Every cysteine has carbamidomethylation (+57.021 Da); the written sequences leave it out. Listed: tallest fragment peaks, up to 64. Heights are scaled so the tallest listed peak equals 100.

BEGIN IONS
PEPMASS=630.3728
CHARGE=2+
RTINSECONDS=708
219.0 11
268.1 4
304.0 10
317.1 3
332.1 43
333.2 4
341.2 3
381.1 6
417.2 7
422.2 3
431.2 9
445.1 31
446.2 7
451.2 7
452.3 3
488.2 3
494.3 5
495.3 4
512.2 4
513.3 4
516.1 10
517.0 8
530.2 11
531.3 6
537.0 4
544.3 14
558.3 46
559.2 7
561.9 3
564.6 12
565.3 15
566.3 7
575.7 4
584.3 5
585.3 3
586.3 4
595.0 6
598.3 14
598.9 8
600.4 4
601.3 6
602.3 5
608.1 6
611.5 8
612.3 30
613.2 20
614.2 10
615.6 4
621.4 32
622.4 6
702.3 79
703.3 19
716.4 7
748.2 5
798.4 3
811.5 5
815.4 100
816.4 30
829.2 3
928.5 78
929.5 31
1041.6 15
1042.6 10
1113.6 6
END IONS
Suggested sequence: M[Oxidation]ALLLASINGLK (99%)
PTMs: oxidation on M1 | Intensity explained: 70% | Bond coverage: 8 of 11 | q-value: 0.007 | Precursor neutral mass: 1258.731 Da | Residues whose order the peaks leave open: M1-A2, A6-S7, G10-L11
Fragment matches: 317.1 is y3; 431.2 is y4; 544.3 is y5; 702.3 is y7; 815.4 is y8; 928.5 is y9; 1041.6 is y10; 219.0 is b2; 332.1 is b3; 445.1 is b4; 558.3 is b5; 716.4 is b7; 1113.6 is b11; 798.4 is y8-NH3; 811.5 is b8-H2O; 304.0 is a3; 417.2 is a4; 530.2 is a5; 601.3 is a6; 621.4 is precursor-H2O^2+; 446.2 is b4 isotope; 559.2 is b5 isotope; 703.3 is y7 isotope; 816.4 is y8 isotope; 929.5 is y9 isotope; 1042.6 is y10 isotope

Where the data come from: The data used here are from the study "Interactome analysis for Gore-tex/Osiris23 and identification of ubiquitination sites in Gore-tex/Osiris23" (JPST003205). The biological source of the sample is Drosophila melanogaster. The study asks how the ER protein Gore-tex/Osiris23 (Gox) drives nanopore formation in Drosophila olfactory hair cuticle through ER-phagy and endocytosis. Affinity purification mass spectrometry of tagged Gox expressed in S2 cells was used to find interacting proteins, and a PTM analysis mapped Gox ubiquitination sites. Recorded for this sample: strain: Schneider 2 (S2) cells; material: cultured cells; medium: Sf-900II serum-free medium. The sample was digested using trypsin. MS2 resolution: low (0.5 m/z tolerance).